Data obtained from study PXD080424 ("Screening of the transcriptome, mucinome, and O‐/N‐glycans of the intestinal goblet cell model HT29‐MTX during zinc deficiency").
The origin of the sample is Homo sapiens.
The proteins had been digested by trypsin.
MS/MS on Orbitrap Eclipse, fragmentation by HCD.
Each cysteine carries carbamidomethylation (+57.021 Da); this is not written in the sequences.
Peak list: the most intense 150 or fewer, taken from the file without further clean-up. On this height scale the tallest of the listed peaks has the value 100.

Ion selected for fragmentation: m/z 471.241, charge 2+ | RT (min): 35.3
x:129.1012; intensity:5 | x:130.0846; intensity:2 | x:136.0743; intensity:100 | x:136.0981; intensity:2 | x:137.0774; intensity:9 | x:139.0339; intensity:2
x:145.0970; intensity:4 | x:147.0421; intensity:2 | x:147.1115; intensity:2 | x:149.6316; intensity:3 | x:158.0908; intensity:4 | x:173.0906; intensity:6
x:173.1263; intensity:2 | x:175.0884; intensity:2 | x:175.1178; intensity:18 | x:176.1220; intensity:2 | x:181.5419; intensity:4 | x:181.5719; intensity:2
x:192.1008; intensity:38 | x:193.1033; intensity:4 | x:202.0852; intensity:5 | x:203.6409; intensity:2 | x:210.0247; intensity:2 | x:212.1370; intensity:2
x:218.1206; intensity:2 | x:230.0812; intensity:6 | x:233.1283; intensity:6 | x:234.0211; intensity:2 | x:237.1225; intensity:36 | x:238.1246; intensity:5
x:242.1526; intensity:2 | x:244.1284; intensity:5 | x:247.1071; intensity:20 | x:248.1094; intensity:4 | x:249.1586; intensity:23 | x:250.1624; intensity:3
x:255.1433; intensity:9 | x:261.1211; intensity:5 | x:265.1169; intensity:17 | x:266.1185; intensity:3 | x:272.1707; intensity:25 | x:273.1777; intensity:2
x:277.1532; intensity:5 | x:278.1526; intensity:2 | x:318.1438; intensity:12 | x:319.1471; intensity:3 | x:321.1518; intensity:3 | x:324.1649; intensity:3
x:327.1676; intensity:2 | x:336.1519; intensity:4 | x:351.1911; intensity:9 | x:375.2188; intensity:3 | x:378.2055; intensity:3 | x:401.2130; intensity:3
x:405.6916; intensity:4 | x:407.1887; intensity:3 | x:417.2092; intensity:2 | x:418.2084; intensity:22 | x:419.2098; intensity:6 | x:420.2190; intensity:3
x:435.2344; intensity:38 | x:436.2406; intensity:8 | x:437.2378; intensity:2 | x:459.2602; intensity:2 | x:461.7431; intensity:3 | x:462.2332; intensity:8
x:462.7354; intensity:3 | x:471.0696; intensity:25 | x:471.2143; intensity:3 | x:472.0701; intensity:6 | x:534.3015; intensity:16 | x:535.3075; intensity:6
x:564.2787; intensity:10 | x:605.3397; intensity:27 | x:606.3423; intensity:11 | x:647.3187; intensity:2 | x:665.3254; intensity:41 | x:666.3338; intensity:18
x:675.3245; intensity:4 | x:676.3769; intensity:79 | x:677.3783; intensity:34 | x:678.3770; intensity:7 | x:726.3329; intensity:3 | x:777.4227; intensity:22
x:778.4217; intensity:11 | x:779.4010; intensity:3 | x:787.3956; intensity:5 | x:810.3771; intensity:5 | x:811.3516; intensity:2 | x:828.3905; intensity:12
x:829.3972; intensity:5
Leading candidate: LYTYEPR - 99%
Elemental formula: C44H64N10O13
Protein: Anterior gradient protein 3 (AGR3, Q8TD06)
Fragment annotation: 136.0743 [imm(Y)]; 665.3254 [y5]; 272.1707 [y2]; 249.1586 [a2]; 666.3338 [y5 iso1]; 175.1178 [y1]; 828.3905 [y6]; 564.2787 [y4]; 255.1433 [y2-NH3]; 137.0774 [imm(Y) iso1]; 462.2332 [precursor-H2O^2+]; 810.3771 [y6-H2O]; 829.3972 [y6 iso1]; 277.1532 [b2]; 405.6916 [y6-H2O^2+]; 158.0908 [y1-NH3]; 250.1624 [a2 iso1]; 462.7354 [precursor-H2O^2+ iso1]; 401.2130 [y3]; 324.1649 [y5-H2O^2+]; 378.2055 [b3]; 811.3516 [y6-NH3]; 647.3187 [y5-H2O]; 176.1220 [y1 iso1]
Further peaks fit a co-eluting peptide: YTAAVPYR [z=2] - 265.1169 [b2]; 336.1519 [b3]; 407.1887 [b4]; 435.2344 [y3]; 534.3015 [y4]; 605.3397 [y5]; 676.3769 [y6]; 777.4227 [y7]